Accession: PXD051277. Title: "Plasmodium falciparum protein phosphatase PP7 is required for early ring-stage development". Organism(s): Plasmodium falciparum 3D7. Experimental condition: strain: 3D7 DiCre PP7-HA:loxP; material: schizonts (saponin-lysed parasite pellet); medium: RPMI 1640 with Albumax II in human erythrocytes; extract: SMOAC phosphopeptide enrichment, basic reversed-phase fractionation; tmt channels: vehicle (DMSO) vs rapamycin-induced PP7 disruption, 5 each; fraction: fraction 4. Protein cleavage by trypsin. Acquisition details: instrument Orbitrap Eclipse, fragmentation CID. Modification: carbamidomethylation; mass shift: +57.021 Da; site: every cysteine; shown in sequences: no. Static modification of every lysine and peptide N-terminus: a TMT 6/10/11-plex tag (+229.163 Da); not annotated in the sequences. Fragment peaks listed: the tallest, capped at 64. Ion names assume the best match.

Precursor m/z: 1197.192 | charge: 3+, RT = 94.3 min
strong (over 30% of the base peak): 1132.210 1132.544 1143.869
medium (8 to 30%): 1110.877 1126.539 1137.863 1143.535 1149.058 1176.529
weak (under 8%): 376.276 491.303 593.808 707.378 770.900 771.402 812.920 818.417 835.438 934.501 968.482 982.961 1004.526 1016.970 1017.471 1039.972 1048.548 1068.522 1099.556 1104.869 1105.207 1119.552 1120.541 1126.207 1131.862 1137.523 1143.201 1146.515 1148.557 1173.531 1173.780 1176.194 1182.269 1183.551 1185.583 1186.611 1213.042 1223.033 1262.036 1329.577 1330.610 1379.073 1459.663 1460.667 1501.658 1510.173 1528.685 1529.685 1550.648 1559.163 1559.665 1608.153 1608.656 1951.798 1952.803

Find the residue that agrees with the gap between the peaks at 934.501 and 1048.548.
Gap: 114.047 | Match: asparagine (N) | Residue mass: 114.043

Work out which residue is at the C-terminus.
K (lysine).

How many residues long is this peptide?
25 residues long.

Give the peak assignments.
* 376.276 = y1 +K
* 491.303 = y2 +D
* 707.378 = y4 +TD
* 835.438 = y5 +Q
* 934.501 = y6 +V
* 1048.548 = y7 +N
* 770.900 = y11 2+
* 1068.522 = b7
* 1183.551 = b8 +D
* 1330.610 = b9 +F
* 1459.663 = b10 +E
* 818.417 = y5-NH3
* 1016.970 = y15-H3PO4 2+
* 1004.526 = b7-CH4SO
* 1119.552 = b8-CH4SO
* 1528.685 = b11-H3PO4
* 1608.656 = b11-H2O
* 1951.798 = b14-H3PO4
* 771.402 = y11 2+ iso1
* 1017.471 = y15-H3PO4 2+ iso1
* 1460.667 = b10 iso1
* 1529.685 = b11-H3PO4 iso1
* 1952.803 = b14-H3PO4 iso1

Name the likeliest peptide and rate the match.
VISNM[+15.9949]YDDFES[+79.9663]NQT[+79.9663]NIQHNVQTDDK
Conf.: 99%
Next best: none close

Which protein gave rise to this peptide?
MCL1 domain-containing protein, putative (PF3D7_1305000, Q8IER6), residues 663 to 687.

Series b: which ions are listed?
b7, b8, b9 and b10.

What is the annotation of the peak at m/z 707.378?
The ion y4 accounts for m/z 707.378: the last 4 residues (TDDK), charge 1+.

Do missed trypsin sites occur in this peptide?
Zero missed sites.